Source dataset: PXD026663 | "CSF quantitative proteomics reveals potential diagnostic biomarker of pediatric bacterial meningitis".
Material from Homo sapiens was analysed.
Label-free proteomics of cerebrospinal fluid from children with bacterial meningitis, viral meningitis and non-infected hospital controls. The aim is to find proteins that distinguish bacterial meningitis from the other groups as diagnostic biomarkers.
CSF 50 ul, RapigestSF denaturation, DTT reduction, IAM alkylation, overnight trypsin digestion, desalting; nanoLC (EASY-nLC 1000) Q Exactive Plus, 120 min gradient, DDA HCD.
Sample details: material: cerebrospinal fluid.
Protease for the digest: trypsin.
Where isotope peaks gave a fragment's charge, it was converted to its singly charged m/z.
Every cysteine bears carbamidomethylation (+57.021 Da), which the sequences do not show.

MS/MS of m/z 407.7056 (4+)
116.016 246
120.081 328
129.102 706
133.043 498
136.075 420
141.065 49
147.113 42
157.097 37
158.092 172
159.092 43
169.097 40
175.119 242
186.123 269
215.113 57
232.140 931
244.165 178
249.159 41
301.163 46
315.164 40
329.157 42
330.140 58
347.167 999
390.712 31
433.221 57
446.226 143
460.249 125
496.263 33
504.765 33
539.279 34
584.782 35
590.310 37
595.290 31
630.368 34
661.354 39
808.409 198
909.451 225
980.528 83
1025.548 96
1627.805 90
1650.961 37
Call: GKEGWIHTVCIN[Deamidated]GR (0.90)
PTMs: deamidation on N12
Elemental formula: C70H110N22O21S
Calculated monoisotopic mass: 1626.7937 Da
Intensity explained: 62%
Bonds covered: 9 of 13
Neutral mass: 1626.793 Da
Residues the ladder does not order: G1-K2, G4-H7
Ion assignments:
116.016 246 unknown
120.081 328 unknown
129.102 706 unknown
133.043 498 imm(C(cam))
136.075 420 unknown
141.065 49 unknown
147.113 42 unknown
157.097 37 unknown
158.092 172 y_1-NH3+
159.092 43 imm(W)
169.097 40 b_2-NH3+
175.119 242 y_1+
186.123 269 b_2+
215.113 57 y_2-NH3+
232.140 931 y_2+
244.165 178 unknown
249.159 41 unknown
301.163 46 unknown
315.164 40 b_3+
329.157 42 y_3-H2O+
330.140 58 y_3-NH3+
347.167 999 y_3+
390.712 31 unknown
433.221 57 unknown
446.226 143 b_8-H2O++
460.249 125 y_4+
496.263 33 unknown
504.765 33 b_9++
539.279 34 unknown
584.782 35 b_10++
590.310 37 unknown
595.290 31 unknown
630.368 34 unknown
661.354 39 unknown
808.409 198 b_7+
909.451 225 b_8+
980.528 83 unknown
1025.548 96 unknown
1627.805 90 precursor+
1650.961 37 unknown